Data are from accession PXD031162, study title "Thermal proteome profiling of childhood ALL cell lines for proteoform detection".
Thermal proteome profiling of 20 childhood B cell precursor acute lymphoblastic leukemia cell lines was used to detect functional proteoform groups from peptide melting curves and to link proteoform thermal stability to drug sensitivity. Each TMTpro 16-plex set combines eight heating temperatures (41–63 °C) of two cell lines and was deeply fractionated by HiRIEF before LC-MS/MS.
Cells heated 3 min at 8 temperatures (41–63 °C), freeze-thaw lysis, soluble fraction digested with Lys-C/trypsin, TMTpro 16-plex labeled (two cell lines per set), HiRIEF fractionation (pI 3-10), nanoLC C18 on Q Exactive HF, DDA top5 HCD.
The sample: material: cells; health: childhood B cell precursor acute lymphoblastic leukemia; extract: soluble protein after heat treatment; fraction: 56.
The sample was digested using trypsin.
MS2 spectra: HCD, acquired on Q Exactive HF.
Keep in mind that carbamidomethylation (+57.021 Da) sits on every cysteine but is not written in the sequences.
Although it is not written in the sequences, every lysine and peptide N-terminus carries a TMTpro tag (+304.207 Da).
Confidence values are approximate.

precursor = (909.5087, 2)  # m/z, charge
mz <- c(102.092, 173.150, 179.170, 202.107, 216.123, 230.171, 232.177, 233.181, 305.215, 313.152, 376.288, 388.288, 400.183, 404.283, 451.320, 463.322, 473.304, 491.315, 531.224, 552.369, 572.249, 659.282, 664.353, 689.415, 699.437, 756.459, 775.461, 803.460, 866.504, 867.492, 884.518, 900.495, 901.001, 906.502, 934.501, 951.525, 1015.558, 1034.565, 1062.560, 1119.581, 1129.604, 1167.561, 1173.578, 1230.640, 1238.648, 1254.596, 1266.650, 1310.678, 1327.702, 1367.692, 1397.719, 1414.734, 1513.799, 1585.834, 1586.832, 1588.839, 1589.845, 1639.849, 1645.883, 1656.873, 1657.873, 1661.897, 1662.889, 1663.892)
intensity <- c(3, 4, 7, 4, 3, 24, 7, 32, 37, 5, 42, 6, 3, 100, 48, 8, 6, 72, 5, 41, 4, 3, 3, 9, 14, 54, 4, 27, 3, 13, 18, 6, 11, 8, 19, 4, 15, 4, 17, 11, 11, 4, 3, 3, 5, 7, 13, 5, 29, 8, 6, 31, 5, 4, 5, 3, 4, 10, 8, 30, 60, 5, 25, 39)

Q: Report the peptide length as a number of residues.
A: 11 residues long.

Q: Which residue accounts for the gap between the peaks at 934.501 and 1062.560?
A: The separation is 128.059, consistent with glutamine (Q) at residue mass 128.059.

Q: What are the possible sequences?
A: VSPTNMQGFTK
Certainty: near certain, 99%
Not ruled out: none

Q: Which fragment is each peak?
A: 305.215 (cleaved tag), 313.152 (internal PTN), 376.288 (a1), 400.183 (internal SPTN), 404.283 (b1), 451.320 (y1), 463.322 (a2), 473.304 (b2-H2O), 491.315 (b2), 552.369 (y2), 572.249 (internal PTNMQ), 664.353 (y9^2), 689.415 (b4), 699.437 (y3), 756.459 (y4), 775.461 (a5), 803.460 (b5), 866.504 (y5-H2O), 867.492 (y5-NH3), 884.518 (y5), 900.495 (precursor-H2O^2), 901.001 (precursor-NH3^2), 906.502 (a6), 934.501 (b6), 1015.558 (y6), 1034.565 (a7), 1062.560 (b7), 1119.581 (b8), 1129.604 (y7), 1230.640 (y8), 1238.648 (a9), 1266.650 (b9), 1310.678 (y9-NH3), 1327.702 (y9), 1367.692 (b10), 1397.719 (y10-NH3), 1414.734 (y10)